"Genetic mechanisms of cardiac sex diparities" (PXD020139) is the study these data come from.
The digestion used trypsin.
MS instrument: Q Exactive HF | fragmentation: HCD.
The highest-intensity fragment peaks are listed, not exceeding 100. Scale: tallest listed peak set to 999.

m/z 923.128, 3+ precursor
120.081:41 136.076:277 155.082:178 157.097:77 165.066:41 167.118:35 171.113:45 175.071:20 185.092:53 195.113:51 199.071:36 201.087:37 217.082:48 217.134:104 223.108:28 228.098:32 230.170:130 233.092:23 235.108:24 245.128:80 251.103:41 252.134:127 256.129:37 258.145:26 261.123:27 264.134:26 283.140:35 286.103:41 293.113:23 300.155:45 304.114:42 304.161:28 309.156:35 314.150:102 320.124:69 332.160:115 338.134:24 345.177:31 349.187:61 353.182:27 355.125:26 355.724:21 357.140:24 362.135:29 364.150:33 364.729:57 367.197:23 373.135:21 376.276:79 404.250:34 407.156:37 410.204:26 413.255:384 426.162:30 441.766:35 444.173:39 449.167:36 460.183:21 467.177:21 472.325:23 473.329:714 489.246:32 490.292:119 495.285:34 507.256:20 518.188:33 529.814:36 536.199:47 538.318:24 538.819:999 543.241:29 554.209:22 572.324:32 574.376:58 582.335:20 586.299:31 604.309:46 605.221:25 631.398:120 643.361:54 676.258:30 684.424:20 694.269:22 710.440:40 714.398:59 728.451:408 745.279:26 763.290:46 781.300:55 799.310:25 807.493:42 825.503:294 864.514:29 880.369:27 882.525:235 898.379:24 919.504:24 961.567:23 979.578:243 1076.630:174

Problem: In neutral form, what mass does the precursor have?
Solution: First m/z − 1.00728, then × 3: 2766.362 Da.

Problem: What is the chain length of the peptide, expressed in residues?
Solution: 25 amino acid residues.

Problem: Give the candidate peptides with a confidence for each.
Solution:
1) SSYSESSAVVAEYPFSPPGPPGTPK(tmt) [98%]

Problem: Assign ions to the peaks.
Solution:
ion	m/z
y9²⁺	538.82
y2	473.33
y5	728.45
y6²⁺	413.26
y6	825.50
Imm-Y	136.08
y8	979.58
y7	882.53
internal PG	155.08
y9	1076.63
tag ion	230.17
internal PPG	252.13
y4	631.40
y8²⁺	490.29
internal PFS	332.16
internal PF-CO	217.13
internal PFS-H2O	314.15
internal PF	245.13
y1	376.28
internal SP-CO	157.10
b3-H2O	320.12
internal PPGP	349.19
y3	574.38
y5²⁺	364.73
b8-H2O	781.30
internal SP	185.09
internal PP	195.11
internal SE	217.08
b5-H2O	536.20
internal VAE	300.16
internal AV	171.11
internal SES	304.11
y6-H2O	807.49
internal SY	251.10
Imm-F	120.08
internal SES-H2O	286.10
y5-H2O	710.44
b4-H2O	407.16
internal AE	201.09
internal PGT	256.13
internal SE-H2O	199.07
y9-H2O²⁺	529.81
y7²⁺	441.77
internal GPPG	309.16
internal PP-CO	167.12
y6-H2O²⁺	404.25
internal AEY	364.15
internal SSAV	345.18
y7-H2O	864.51
internal SY-CO	223.11
b9-H2O	880.37
internal PPGT	353.18
internal YP	261.12
internal SAV	258.15
b8	799.31
b3	338.13
internal FS	235.11
b9	898.38
internal SY-H2O	233.09
internal EY	293.11
y8-H2O	961.57
b5	554.21
internal SYSE	467.18
y5-H2O²⁺	355.72
b2	175.07
internal PGPPGT	507.26
y10²⁺	582.34